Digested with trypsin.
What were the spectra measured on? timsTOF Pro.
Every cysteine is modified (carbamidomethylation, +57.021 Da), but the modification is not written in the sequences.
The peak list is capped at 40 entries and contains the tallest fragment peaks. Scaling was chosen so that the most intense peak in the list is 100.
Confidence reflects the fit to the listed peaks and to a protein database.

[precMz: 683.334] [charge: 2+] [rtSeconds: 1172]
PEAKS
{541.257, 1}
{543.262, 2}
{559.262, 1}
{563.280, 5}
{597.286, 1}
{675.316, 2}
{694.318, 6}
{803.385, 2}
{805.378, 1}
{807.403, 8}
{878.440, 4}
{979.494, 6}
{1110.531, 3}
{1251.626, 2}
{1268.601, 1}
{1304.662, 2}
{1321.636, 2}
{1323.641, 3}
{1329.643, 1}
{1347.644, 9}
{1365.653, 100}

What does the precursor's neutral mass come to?
1364.653 Da = 2 × (m/z − 1.00728).

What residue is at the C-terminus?
K, that is, lysine.

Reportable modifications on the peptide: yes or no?
No reportable modification.

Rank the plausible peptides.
{"PGTMTALMGSSGAGK": "99%"}

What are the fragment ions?
563.28 = y(7), 694.32 = y(8), 807.40 = y(9), 878.44 = y(10), 979.49 = y(11), 1110.53 = y(12), 1268.60 = y(14), 559.26 = b(6), 803.39 = b(8), 597.29 = y(13)-H2O^2+, 1365.65 = parent

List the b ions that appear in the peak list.
b6 and b8.

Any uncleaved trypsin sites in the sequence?
Missed sites: 0.

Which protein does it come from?
ABC transporter domain-containing protein (L914_07074, W2NL29), residues 1365 to 1379; the same sequence is also encoded elsewhere (other genes: 47).